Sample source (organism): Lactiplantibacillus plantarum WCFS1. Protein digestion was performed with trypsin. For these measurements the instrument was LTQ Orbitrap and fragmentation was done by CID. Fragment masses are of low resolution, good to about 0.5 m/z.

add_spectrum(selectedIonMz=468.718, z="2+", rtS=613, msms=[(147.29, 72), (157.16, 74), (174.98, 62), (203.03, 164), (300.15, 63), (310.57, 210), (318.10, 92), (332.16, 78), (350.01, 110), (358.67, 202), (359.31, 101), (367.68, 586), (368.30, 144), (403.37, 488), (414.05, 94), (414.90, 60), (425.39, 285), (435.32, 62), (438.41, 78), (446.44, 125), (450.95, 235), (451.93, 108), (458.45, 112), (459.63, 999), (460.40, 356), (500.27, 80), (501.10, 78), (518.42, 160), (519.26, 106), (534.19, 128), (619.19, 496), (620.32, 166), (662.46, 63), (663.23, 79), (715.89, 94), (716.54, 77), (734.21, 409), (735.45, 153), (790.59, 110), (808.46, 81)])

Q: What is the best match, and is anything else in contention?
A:
#1 SDDTDAGKK (99%)

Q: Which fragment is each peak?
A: 147.29 y1, 332.16 y3, 403.37 y4, 518.42 y5, 619.19 y6, 734.21 y7, 367.68 y7^2, 425.39 y8^2, 203.03 b2, 318.10 b3, 534.19 b5, 662.46 b7, 790.59 b8, 500.27 y5-H2O, 716.54 y7-H2O, 300.15 b3-H2O, 174.98 a2, 459.63 precursor-H2O^2, 620.32 y6+i

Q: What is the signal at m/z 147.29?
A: mz=147.29; ion=y1; description=the last residue (K), charge 1+